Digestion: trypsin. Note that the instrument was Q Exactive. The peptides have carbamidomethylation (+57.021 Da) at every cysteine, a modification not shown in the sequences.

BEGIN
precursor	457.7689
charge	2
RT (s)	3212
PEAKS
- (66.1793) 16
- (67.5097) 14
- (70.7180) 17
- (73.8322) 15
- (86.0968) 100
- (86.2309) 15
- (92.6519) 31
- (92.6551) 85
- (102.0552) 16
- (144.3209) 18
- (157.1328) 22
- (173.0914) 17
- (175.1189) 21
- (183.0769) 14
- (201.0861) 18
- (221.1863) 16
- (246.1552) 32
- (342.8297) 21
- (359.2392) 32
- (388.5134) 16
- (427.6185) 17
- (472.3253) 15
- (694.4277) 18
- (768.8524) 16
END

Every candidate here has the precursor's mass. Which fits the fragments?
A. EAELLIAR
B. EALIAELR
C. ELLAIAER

Choice A (EAELLIAR). Series b and y, matched ions: 5 for A, 2 for B and 1 for C.

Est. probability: 99%
Annotation: 86.0968 = L/I immonium, 102.0552 = a1, 173.0914 = a2, 175.1189 = y1, 183.0769 = b2-H2O, 201.0861 = b2, 246.1552 = y2, 359.2392 = y3, 472.3253 = y4